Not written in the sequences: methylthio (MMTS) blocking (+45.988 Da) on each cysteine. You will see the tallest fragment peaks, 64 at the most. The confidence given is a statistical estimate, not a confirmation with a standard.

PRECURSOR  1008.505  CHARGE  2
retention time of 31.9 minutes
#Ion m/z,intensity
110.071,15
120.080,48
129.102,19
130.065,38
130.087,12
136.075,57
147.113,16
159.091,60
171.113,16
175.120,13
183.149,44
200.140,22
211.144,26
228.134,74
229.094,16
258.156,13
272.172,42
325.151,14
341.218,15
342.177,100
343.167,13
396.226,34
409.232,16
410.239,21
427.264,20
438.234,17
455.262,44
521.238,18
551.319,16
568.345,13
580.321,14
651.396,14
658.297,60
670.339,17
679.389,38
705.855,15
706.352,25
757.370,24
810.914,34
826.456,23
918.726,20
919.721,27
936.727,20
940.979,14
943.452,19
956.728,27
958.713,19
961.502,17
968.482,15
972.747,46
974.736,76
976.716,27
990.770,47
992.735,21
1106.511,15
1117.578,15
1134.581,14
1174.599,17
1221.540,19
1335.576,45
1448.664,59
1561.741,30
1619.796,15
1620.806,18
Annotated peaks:
* 147.113 = y1 +K
* 521.238 = y4 +NEM
* 658.297 = y5 +H
* 757.370 = y6 +V
* 943.452 = y7 +W
* 1106.511 = y8 +Y
* 1221.540 = y9 +D
* 1335.576 = y10 +N
* 1448.664 = y11 +L
* 1561.741 = y12 +L
* 228.134 = b2 +LN
* 342.177 = b3 +N
* 455.262 = b4 +L
* 568.345 = b5 +L
* 129.102 = y1-H2O
* 130.087 = y1-NH3
* 325.151 = b3-NH3
* 438.234 = b4-NH3
* 551.319 = b5-NH3
* 200.140 = a2
* 427.264 = a4
* 229.094 = internal-NN
* 341.218 = internal-NLL
* 110.071 = imm. H
* 136.075 = imm. Y
* 159.091 = imm. W
Candidate sequences:
1) LNNLLLNDYWVHNEMK - 0.99
Theoretical neutral mass: 2014.9935 Da | Backbone bonds with an ion: 12 of 15 | Precursor neutral mass: 2014.995 Da

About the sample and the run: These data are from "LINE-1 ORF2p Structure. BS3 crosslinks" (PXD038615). Sample species: Homo sapiens. The sample: material: purified full-length ORF2p protein; treatment: BS3 cross-linker. For digestion, trypsin was used. Instrument: Orbitrap Exploris 480, HCD.